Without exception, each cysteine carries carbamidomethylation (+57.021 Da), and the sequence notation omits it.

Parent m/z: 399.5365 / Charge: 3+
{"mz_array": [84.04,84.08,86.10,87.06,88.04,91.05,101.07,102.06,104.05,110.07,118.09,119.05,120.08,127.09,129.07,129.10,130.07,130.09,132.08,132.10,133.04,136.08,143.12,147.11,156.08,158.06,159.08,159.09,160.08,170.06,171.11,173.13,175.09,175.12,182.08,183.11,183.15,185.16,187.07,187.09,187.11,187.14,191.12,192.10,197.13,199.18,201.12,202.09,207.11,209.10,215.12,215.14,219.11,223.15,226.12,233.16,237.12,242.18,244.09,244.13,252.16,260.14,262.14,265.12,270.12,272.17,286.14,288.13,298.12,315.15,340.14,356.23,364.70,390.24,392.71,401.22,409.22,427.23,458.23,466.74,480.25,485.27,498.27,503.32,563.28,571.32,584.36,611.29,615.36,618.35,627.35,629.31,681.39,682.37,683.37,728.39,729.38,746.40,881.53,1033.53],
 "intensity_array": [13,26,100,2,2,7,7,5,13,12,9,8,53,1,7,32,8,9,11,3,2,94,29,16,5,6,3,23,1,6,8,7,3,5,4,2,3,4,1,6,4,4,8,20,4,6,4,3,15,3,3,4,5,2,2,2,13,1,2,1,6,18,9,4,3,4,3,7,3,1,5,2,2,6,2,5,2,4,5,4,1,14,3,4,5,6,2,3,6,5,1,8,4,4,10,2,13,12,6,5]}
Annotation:
m/z 84.04: immonium Q-17
m/z 84.08: immonium K-17
m/z 86.10: immonium L/I
m/z 88.04: immonium D
m/z 101.07: immonium Q
m/z 129.10: y1-18
m/z 130.09: y1-17
m/z 136.08: immonium Y
m/z 147.11: y1
m/z 159.09: immonium W
m/z 187.11: y3-17^2
m/z 237.12: a2
m/z 244.13: y2-18
m/z 252.16: y4^2
m/z 262.14: y2
m/z 265.12: b2
m/z 364.70: y6-18^2
m/z 390.24: y3
m/z 458.23: y7-17^2
m/z 466.74: y7^2
m/z 485.27: internal QDLK
m/z 503.32: y4
m/z 618.35: y5
m/z 728.39: y6-18
m/z 729.38: y6-17
m/z 746.40: y6
m/z 1033.53: y8
Best candidate: YTWQDLKDK
Match confidence: high, 99%
PTMs: none
Elemental formula: C55H81N13O17
Precursor error: +0.3 ppm
Intensity explained: 49%
Bonds covered: 8 of 8
Protein match: RRM domain-containing protein (NEMVEDRAFT_v1g240452, A7RSW7)
Taxon: Nematostella vectensis

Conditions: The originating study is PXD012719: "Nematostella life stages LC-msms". Biological source: Nematostella vectensis. Enzyme used for proteolysis: trypsin. Instrument: Q Exactive. Charge deconvolution was applied to those fragments whose charge was readable.